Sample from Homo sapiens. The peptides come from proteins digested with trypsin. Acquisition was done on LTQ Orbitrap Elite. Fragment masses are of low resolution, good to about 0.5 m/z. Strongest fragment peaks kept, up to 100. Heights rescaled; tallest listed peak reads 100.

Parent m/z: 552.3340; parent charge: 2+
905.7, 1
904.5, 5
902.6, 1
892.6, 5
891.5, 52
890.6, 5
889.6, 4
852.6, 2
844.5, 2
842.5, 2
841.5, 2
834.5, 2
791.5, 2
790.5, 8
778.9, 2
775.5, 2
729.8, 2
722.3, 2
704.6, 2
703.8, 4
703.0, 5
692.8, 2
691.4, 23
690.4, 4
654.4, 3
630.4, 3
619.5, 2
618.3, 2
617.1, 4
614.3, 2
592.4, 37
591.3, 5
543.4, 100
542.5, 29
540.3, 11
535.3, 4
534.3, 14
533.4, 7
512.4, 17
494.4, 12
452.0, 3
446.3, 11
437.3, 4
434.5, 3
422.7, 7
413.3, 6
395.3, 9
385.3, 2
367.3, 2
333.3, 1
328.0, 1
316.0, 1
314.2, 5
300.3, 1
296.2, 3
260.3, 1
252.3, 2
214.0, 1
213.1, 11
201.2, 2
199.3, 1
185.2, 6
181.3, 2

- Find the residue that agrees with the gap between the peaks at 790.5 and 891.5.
  The residue mass of threonine (T) is 101.0, which matches the gap of 101.0.

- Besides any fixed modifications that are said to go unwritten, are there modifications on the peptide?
  Yes. To be listed: a SILAC label on K10.

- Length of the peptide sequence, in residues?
  The peptide is 10 residues long.

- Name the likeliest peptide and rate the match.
  IVTVVPQDTK(+4.03)
Probability correct: 99%

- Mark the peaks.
  185.2 (a2+); 213.1 (b2+); 252.3 (y2+); 296.2 (b3-H2O+); 314.2 (b3+); 385.3 (a4+); 395.3 (b4-H2O+); 413.3 (b4+); 446.3 (y8++); 494.4 (b5-H2O+); 512.4 (b5+); 543.4 (parent-H2O++); 591.3 (b6-H2O+); 592.4 (y5+); 691.4 (y6+); 790.5 (y7+); 791.5 (y7+ M+1); 852.6 (b8+); 891.5 (y8+); 892.6 (y8+ M+1)

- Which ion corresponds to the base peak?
  Peak m/z 543.4 -> parent-H2O++: the whole peptide after loss of water.

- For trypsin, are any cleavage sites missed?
  Zero missed sites.